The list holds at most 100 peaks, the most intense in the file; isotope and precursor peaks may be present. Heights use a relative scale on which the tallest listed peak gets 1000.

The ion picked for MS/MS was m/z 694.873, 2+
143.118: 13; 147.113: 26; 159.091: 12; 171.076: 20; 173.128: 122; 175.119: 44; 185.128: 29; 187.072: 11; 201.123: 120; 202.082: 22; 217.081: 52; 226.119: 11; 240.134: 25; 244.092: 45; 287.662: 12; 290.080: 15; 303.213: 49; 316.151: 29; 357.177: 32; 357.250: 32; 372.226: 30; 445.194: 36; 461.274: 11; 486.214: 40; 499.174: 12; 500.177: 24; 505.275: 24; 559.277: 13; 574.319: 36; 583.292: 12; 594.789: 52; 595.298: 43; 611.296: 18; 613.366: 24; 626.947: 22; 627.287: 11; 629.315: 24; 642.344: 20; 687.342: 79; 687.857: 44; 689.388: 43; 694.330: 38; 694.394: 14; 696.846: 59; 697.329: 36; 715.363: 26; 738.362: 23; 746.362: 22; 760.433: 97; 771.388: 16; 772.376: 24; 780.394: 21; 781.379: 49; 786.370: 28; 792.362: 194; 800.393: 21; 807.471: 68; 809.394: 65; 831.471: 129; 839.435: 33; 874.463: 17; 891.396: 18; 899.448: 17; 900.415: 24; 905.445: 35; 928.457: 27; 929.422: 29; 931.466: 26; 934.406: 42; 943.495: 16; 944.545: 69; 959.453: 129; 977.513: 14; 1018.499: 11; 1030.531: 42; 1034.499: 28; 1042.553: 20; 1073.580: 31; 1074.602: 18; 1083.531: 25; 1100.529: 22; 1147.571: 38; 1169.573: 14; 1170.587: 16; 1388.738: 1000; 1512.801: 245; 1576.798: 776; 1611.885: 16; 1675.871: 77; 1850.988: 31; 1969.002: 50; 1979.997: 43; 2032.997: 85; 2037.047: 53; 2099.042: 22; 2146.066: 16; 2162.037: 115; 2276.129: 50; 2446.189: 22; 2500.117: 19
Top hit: SEVELAAALSDKR 90%
Calculated monoisotopic mass: 1387.7307 Da
Share of listed intensity explained: 30%
Cleavages seen: 10 of 12
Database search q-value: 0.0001
Taxon: Homo sapiens
Measured neutral mass: 1387.731 Da
Annotation:
y1 175.119
b2 217.081
y2 303.213
b3 316.151
b4 445.194
y4 505.275
b6-H2O 611.296
b6 629.315
y12-H2O++ 642.344
y6 689.388
y7 760.433
b8 771.388
y8 831.471
y9 944.545
y10 1073.580
parent 1388.738

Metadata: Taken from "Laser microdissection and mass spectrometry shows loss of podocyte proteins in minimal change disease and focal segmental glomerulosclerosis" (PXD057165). Sample: Homo sapiens. Conditions of this sample: material: kidney glomeruli (laser-microdissected, FFPE biopsy); clinical group: membranous nephropathy. Proteins were proteolysed with trypsin. MS instrument: Q Exactive.